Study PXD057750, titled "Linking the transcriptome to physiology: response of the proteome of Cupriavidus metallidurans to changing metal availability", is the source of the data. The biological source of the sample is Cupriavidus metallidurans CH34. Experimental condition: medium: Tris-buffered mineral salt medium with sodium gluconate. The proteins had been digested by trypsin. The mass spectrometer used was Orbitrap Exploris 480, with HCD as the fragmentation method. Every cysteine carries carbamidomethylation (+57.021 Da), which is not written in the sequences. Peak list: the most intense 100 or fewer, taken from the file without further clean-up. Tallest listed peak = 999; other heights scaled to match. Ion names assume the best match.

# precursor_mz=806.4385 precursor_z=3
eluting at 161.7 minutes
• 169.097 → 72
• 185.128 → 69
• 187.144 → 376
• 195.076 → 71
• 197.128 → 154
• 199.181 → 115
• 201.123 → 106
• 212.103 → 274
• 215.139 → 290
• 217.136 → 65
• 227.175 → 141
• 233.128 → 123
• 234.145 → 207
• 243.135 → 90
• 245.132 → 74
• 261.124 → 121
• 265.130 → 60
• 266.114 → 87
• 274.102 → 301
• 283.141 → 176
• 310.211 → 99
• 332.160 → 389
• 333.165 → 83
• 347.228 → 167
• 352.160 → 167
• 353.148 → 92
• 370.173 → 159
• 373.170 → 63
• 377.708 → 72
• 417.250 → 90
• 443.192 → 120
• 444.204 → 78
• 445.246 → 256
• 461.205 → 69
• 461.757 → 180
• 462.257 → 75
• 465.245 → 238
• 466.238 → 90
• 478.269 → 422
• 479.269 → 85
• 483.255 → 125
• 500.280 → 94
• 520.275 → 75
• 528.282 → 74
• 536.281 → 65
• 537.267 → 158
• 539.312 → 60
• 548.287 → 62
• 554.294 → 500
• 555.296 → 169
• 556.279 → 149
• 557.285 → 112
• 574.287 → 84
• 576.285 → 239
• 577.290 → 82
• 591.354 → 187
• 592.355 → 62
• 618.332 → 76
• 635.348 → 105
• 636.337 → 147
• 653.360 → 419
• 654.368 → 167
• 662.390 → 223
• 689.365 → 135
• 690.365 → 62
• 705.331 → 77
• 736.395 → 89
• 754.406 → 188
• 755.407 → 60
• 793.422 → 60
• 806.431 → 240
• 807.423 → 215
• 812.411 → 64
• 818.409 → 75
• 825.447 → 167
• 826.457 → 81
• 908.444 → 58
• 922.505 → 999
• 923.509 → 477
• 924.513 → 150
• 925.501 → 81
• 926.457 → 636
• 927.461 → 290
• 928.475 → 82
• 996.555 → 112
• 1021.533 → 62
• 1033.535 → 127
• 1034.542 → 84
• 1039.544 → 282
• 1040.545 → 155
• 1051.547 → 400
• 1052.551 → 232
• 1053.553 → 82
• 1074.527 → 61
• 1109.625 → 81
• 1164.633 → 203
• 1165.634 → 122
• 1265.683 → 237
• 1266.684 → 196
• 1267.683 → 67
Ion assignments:
169.097: int(PA)
185.128: int(LA)
187.144: int(LT-CO)
195.076: b2-NH3
197.128: int(LT-H2O)
199.181: int(LL-CO)
201.123: int(SL)
212.103: b2
215.139: int(LT)
217.136: int(IM-CO)
227.175: int(LL)
233.128: int(PY-CO)
234.145: y2
243.135: int(IE)
245.132: int(IM)
261.124: int(PY)
265.130: b3-H2O
266.114: b3-NH3
274.102: int(TGD)
283.141: b3
332.160: int(PYA)
333.165: int(PYA) iso1
347.228: y3
352.160: b4-H2O
353.148: b4-NH3
370.173: b4
373.170: int(VTGD)
445.246: int(PYAI)
461.205: int(EPYA)
461.757: y8^2
462.257: y8^2 iso1
465.245: b5-H2O
478.269: y4
479.269: y4 iso1
483.255: b5
536.281: b6-H2O
537.267: b6-NH3
554.294: b6
555.296: b6 iso1
576.285: int(PYAIM)
577.290: int(PYAIM) iso1
591.354: y5
592.355: y5 iso1
635.348: b7-H2O
636.337: b7-NH3
653.360: b7
654.368: b7 iso1
662.390: y6
689.365: int(PYAIML)
690.365: int(PYAIML) iso1
736.395: b8-H2O
754.406: b8
755.407: b8 iso1
793.422: b9-H2O
825.447: y7
826.457: y7 iso1
908.444: b10-H2O
922.505: y8
923.509: y8 iso1
924.513: y8 iso2
926.457: b10
927.461: b10 iso1
1021.533: b11-H2O
1033.535: y9-H2O
1034.542: y9-H2O iso1
1039.544: b11
1040.545: b11 iso1
1051.547: y9
1052.551: y9 iso1
1053.553: y9 iso2
1164.633: y10
1165.634: y10 iso1
1265.683: y11
1266.684: y11 iso1
1267.683: y11 iso2
Leading candidate: NPASLAVTGDLLTIEPYAIMLSK
Estimated confidence: 99%
Mods: none; Chemical formula: C109H181N25O34S; Intensity explained: 85%; Bond coverage: 19 of 22; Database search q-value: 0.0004; From protein: ABC-type transporter, periplasmic component, probable glutamate and aspartate transporter (Rmet_2540, Q1LKA9); Location: 226-248; Organism: Cupriavidus metallidurans